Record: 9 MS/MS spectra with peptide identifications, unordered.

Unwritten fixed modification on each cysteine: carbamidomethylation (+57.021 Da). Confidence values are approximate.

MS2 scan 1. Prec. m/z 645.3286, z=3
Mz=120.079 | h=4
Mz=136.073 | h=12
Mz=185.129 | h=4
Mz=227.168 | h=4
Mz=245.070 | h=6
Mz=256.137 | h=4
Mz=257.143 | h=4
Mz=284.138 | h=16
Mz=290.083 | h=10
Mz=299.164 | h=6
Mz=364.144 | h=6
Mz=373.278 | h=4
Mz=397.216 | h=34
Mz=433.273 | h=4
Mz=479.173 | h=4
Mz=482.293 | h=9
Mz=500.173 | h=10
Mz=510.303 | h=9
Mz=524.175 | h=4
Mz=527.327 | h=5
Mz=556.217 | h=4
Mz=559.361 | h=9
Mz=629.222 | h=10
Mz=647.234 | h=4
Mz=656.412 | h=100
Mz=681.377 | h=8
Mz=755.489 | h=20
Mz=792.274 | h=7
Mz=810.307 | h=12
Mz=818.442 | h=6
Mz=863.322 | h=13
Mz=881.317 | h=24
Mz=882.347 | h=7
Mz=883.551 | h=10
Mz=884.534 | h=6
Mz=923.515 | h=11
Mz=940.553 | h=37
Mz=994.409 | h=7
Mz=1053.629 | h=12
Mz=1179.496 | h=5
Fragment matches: y3 (373.28), y4 (559.36), y5 (656.41), y6 (755.49), y7 (883.55), y8 (940.55), y9 (1053.63), y9^2 (527.33), b5 (647.23), b6 (810.31), b8 (994.41), b10 (1179.50), b4-H2O (500.17), b5-H2O (629.22), b6-H2O (792.27), b7-H2O (863.32), int. AL (185.13), int. PW (284.14), int. PWLL (510.30), immonium Y (136.07)
Call: EDLCEYALGQVPWLLK
ID confidence: 99%
Runners-up: nothing close

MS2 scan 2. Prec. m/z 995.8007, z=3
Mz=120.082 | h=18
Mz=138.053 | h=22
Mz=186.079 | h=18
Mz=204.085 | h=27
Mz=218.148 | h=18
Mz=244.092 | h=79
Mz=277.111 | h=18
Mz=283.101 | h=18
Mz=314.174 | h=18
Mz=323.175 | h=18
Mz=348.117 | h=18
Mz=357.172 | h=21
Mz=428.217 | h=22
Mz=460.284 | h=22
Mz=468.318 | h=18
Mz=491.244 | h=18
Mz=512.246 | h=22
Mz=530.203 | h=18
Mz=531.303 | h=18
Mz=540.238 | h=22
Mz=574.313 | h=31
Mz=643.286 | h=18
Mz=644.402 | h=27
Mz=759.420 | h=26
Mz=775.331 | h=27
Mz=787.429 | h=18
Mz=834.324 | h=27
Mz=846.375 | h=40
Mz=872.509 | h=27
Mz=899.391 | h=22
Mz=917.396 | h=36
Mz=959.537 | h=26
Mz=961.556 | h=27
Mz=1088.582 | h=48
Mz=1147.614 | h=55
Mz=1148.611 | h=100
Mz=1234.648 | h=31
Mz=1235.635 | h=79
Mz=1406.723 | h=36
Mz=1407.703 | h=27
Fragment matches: y2 (218.15), y4 (460.28), y5 (531.30), y6 (644.40), y7 (759.42), y8 (872.51), y9 (959.54), y10 (1088.58), y11 (1235.64), y13 (1406.72), b2 (244.09), b3 (357.17), b4 (428.22), b7 (775.33), b8 (846.38), b9 (917.40), b5-NH3 (540.24), b9-H2O (899.39), immonium F (120.08)
Call: DQLAEM(ox)AAASQGNFEGNFESLDLAELAK
ID confidence: 99%
Runners-up: nothing close

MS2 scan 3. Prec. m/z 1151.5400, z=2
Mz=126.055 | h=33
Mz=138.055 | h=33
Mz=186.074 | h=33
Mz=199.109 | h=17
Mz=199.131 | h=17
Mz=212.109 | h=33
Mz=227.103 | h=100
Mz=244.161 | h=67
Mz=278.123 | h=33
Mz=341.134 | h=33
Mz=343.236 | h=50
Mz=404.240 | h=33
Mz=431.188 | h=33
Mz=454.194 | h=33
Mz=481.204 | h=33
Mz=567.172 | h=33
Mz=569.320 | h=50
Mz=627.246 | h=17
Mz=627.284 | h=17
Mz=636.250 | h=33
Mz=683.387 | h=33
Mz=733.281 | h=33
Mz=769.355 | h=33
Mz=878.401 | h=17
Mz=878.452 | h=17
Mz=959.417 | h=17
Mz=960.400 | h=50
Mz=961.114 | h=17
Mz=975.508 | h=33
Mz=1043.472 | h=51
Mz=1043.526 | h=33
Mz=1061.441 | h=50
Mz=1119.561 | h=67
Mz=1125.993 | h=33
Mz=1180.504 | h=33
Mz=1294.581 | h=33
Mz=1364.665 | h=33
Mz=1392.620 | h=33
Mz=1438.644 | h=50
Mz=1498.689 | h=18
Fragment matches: y2 (244.16), y3 (343.24), y5 (569.32), b5 (733.28), b7 (960.40), b8 (1061.44), y8-H2O (975.51), b11-CH4SO (1392.62), b11-H2O (1438.64)
Call: (ac)-M(ox)EREEQVTFTFYNPEVPK
ID confidence: 90%
Runners-up: nothing close

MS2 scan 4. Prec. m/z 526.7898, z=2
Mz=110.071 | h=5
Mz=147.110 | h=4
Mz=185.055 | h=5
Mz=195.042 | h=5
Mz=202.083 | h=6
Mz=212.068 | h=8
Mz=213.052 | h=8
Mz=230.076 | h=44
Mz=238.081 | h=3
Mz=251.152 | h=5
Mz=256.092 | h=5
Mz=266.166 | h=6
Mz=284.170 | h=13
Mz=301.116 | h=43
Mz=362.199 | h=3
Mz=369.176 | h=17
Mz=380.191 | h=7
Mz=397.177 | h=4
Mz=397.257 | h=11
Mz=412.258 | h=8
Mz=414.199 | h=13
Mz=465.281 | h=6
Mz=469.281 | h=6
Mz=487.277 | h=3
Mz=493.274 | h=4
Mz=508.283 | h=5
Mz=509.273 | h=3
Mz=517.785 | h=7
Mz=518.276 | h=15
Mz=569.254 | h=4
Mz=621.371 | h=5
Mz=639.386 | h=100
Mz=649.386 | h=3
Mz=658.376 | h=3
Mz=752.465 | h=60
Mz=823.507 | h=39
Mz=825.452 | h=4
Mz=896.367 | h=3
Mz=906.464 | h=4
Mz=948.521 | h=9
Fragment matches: y1 (147.11), y2 (284.17), y3 (397.26), y5 (639.39), y6 (752.47), y7 (823.51), y7^2 (412.26), y8^2 (469.28), b2 (230.08), b3 (301.12), b4 (414.20), b8 (906.46), y4-H2O (508.28), y5-H2O (621.37), b2-H2O (212.07), b2-NH3 (213.05), b4-NH3 (397.18), b5-H2O (509.27), a2 (202.08), prec-H2O^2 (517.79), prec-NH3^2 (518.28), int. LH (251.15), int. ELH (380.19), int. IELH (493.27), immonium H (110.07)
Call: DNALIELHK
ID confidence: 99%
Runners-up: nothing close

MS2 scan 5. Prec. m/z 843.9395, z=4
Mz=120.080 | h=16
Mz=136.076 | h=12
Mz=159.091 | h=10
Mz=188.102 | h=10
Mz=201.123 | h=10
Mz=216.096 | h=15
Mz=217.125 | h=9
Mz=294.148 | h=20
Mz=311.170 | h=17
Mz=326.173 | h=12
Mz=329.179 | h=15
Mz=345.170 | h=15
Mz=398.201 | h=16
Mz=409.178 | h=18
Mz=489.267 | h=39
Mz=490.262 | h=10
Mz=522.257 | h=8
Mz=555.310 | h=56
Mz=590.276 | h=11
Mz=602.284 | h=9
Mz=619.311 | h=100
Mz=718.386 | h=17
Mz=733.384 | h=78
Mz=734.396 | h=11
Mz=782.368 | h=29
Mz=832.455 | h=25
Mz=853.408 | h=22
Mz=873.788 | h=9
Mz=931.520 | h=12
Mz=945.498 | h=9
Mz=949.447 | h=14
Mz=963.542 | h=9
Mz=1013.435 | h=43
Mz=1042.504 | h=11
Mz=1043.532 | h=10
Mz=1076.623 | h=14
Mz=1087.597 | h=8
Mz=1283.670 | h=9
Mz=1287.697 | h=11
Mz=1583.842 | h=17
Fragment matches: y2 (294.15), y3 (409.18), y4 (522.26), y5 (619.31), y6 (782.37), y7 (853.41), y8 (1013.44), b2 (216.10), b3 (329.18), y5-CH4SO (555.31), y5-NH3 (602.28), b3-H2O (311.17), b4-H2O (398.20), b14-H2O (1583.84), a2 (188.10), int. LS (201.12), immonium F (120.08), immonium Y (136.08)
Call: NTLSLVNNFIIRDTILSIGFQCAYPLDM(ox)K
ID confidence: 90%
Runners-up: nothing close

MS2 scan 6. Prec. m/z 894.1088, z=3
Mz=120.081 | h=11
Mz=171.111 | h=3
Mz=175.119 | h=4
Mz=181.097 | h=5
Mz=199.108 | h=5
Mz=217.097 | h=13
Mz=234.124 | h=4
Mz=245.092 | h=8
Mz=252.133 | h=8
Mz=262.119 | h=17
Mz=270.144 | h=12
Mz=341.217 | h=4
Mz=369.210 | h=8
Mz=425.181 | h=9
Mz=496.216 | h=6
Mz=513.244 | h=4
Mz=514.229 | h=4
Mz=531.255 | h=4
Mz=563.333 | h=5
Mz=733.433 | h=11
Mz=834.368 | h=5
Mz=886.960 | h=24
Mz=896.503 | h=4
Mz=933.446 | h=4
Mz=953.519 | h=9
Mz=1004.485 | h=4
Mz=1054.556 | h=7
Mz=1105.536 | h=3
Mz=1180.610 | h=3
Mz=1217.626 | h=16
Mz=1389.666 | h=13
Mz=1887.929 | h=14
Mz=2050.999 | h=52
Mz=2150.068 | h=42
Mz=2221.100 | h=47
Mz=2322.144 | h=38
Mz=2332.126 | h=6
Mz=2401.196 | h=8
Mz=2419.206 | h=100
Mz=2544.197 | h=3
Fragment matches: y1 (175.12), y4 (563.33), y6 (733.43), y7 (896.50), y8 (953.52), y9 (1054.56), y10 (1217.63), y12 (1389.67), y15^2 (886.96), y16 (1887.93), y17 (2051.00), y18 (2150.07), y19 (2221.10), y20 (2322.14), y21 (2419.21), b2 (262.12), b5 (531.26), y21-H2O (2401.20), b2-NH3 (245.09), b5-H2O (513.24), b5-NH3 (514.23), a2 (234.12), int. AV (171.11), int. PT-H2O (181.10), int. PT (199.11), int. PTA-H2O (252.13), int. PTA (270.14), int. PTAV (369.21), immonium F (120.08)
Call: FNPTAVYDNLRGDYTGYGLFQIR
ID confidence: 99%
Runners-up: nothing close

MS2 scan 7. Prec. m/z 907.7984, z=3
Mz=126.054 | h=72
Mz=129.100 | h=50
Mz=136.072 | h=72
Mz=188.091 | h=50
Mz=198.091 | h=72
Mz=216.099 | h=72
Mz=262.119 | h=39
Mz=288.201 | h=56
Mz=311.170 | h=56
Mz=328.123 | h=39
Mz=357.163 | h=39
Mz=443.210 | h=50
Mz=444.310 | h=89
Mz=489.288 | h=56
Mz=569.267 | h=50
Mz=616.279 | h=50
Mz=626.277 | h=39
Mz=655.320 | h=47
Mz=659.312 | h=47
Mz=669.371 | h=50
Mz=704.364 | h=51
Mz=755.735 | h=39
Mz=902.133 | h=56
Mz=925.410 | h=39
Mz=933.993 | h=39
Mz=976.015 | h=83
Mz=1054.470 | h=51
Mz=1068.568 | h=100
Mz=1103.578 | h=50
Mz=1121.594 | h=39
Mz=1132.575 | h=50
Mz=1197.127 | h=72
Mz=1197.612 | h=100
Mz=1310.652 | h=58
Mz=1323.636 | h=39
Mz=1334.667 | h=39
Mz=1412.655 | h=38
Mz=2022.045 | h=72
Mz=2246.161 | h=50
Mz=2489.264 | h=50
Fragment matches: y3 (444.31), y15^2 (976.02), y16 (2022.05), y18^2 (1132.58), y19^2 (1197.13), b2 (216.10), y18-H2O (2246.16), y20-NH3 (2489.26), b2-H2O (198.09), b3-H2O (311.17), b5-H2O (569.27), prec-NH3^3 (902.13)
Call: NTLEEIAELQEDIRHLEEDLRR
ID confidence: 90%
Runners-up: nothing close

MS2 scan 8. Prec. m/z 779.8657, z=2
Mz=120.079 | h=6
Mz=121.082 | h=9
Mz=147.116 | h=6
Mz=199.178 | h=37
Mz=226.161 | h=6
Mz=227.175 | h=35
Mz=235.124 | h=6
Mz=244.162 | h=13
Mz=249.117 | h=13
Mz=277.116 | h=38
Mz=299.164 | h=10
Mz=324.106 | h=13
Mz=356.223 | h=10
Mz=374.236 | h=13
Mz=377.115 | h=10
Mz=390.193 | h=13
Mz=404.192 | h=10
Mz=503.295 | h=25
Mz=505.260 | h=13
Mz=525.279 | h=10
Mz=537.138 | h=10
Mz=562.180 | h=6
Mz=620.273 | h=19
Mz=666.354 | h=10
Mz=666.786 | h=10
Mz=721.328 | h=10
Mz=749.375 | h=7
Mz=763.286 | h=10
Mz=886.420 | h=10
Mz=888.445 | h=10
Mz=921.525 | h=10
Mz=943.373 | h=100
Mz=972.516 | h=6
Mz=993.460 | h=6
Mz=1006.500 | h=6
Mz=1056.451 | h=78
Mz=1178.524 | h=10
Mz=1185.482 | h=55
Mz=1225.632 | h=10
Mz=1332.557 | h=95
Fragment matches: y1 (147.12), y2 (244.16), y3 (404.19), y5 (620.27), y7 (943.37), y8 (1056.45), y9 (1185.48), y10 (1332.56), y10^2 (666.79), b2 (227.18), b4 (503.30), y6-NH3 (763.29), a2 (199.18), int. FE (277.12), int. CDT (377.12), immonium F (120.08)
Call: LIFELYCDTCPK
ID confidence: 99%
Runners-up: nothing close

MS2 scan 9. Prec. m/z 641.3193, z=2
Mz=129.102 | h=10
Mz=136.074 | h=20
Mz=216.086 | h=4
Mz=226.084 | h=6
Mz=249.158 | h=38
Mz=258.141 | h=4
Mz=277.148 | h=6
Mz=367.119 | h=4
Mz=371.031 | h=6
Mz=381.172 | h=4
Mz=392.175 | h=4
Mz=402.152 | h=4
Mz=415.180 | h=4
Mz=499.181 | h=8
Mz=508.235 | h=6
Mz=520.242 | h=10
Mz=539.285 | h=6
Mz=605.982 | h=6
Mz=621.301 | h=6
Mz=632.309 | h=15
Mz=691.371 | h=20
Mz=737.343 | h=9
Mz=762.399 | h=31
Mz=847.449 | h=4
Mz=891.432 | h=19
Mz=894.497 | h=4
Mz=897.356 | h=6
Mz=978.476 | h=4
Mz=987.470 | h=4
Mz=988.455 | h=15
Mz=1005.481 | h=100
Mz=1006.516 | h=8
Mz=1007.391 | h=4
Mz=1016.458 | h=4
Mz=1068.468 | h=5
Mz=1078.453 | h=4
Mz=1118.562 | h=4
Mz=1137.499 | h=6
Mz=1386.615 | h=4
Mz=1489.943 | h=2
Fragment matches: y6 (691.37), y7 (762.40), y8 (891.43), y9 (1005.48), y10 (1118.56), b4 (520.24), y1-H2O (129.10), y2-NH3 (258.14), y9-H2O (987.47), y9-NH3 (988.46), a2 (249.16), prec-H2O^2 (632.31), immonium Y (136.07)
Call: YINEASDLTQK
ID confidence: 99%
Runners-up: nothing close

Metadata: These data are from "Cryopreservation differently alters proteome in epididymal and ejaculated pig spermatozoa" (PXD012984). Organism of origin: Sus scrofa domesticus. Sperm pellets extracted in urea/thiourea/CHAPS buffer, cleaned by 1D SDS-PAGE, in-gel trypsin digestion; nanoLC C18 180 min gradient on TripleTOF 5600, data-dependent acquisition for the spectral library and SWATH for quantification. The sample: material: spermatozoa. Digestion protease: trypsin. Measurements were performed with TripleTOF 5600 as the instrument.